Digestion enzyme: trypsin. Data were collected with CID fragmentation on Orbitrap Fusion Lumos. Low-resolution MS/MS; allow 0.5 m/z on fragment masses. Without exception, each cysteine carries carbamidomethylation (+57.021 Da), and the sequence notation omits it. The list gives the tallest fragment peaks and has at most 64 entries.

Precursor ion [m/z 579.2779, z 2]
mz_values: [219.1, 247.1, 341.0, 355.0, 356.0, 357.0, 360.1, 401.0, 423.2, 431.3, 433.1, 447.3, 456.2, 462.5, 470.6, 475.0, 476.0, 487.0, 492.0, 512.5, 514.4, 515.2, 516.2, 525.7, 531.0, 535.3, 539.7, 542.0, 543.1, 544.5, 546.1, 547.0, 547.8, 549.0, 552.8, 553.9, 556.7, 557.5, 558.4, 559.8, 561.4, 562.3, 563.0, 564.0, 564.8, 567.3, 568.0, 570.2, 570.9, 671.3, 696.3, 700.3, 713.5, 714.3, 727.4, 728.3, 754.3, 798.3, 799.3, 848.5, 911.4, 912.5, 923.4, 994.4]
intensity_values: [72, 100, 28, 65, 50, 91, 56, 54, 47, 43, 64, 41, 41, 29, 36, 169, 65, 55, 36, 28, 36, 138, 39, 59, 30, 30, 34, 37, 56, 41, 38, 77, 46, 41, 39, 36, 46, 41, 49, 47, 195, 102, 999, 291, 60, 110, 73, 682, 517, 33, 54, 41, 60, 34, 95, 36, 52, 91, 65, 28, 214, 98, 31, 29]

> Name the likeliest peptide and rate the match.
QENDTFYIK, probability 90%

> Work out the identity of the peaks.
355.0  b3-NH3
423.2  y3
515.2  y8^2
671.3  y5
994.4  b8-NH3

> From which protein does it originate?
Cellular retinoic acid-binding protein 2 (Crabp2, P22935), residues 46 to 54.

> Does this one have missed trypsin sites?
None.

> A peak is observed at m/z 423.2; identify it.
Identity of m/z 423.2: y3 - the last 3 residues (YIK), charge 1+.

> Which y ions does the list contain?
y3, y5 and y8.